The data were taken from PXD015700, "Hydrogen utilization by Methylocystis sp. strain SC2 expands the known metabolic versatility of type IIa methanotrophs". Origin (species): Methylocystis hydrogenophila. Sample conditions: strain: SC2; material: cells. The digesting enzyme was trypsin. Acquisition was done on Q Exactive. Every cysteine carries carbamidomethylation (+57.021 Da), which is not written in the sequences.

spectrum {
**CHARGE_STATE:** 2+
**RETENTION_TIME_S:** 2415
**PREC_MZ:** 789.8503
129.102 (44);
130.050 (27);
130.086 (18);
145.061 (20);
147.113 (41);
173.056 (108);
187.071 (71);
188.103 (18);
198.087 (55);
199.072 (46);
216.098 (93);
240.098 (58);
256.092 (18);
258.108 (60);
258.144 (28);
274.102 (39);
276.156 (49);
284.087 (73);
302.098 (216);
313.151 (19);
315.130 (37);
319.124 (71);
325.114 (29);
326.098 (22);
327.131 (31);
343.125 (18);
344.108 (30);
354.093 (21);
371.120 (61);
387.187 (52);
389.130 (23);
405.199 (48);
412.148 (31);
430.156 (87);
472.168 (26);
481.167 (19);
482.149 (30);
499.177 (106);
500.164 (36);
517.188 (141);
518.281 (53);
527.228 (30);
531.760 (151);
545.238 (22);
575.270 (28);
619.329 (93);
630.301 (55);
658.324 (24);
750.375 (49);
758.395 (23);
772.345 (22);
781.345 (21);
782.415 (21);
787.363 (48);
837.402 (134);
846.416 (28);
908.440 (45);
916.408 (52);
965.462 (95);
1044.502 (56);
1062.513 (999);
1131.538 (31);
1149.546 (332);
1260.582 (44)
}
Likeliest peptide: DGEQSPGASMTLEEK, probability 0.99
Intensity explained: 83%
Backbone bonds with an ion: 13 of 14
Neutral mass: 1577.686 Da
Order not fixed by the main ion series: D1-G2
Identified fragments:
- 129.102: y1-H2O
- 130.086: y1-NH3
- 145.061: a2
- 147.113: y1
- 173.056: b2
- 187.071: int. GE
- 188.103: int. QS-CO
- 198.087: int. QS-H2O
- 216.098: int. QS
- 240.098: int. EQ-H2O
- 258.108: int. EQ
- 258.144: y2-H2O
- 274.102: a3
- 276.156: y2
- 284.087: b3-H2O
- 302.098: b3
- 313.151: int. QSP
- 315.130: int. GEQ
- 387.187: y3-H2O
- 405.199: y3
- 412.148: b4-H2O
- 430.156: b4
- 499.177: b5-H2O
- 500.164: b5-NH3
- 517.188: b5
- 518.281: y4
- 531.760: y10²⁺
- 545.238: int. PGASMT
- 619.329: y5
- 630.301: y12-H2O²⁺
- 750.375: y6
- 781.345: precursor-NH3²⁺
- 837.402: y7
- 908.440: y8
- 965.462: y9
- 1044.502: y10-H2O
- 1062.513: y10
- 1131.538: y11-H2O
- 1149.546: y11
- 1260.582: y12-NH3